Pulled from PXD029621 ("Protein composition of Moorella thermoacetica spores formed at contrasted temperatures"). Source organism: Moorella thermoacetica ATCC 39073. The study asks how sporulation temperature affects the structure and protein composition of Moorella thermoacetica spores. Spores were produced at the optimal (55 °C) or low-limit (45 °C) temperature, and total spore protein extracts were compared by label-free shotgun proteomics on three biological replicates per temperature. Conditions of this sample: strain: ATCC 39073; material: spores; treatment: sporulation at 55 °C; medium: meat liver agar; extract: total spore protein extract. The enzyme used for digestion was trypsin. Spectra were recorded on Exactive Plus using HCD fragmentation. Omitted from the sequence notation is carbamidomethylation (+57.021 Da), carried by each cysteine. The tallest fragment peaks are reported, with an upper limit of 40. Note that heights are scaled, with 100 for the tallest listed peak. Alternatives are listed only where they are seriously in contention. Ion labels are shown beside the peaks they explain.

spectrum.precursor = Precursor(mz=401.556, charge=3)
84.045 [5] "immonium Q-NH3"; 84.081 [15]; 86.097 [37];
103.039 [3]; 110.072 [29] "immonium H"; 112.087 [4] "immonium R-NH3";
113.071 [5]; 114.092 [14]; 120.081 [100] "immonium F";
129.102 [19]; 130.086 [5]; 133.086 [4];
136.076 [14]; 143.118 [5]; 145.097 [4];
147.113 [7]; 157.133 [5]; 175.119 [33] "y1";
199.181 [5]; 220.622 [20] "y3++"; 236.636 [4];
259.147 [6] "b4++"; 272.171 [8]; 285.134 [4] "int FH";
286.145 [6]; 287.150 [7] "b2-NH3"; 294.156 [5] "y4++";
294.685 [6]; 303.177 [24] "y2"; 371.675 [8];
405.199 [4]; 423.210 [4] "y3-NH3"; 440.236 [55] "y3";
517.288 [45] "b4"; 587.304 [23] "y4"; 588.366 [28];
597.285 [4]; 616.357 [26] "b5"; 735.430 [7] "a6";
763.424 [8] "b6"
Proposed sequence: FRVNVFHQR
Estimated confidence: 99%
Elemental formula: C55H83N19O12 | Calculated monoisotopic mass: 1201.6469 Da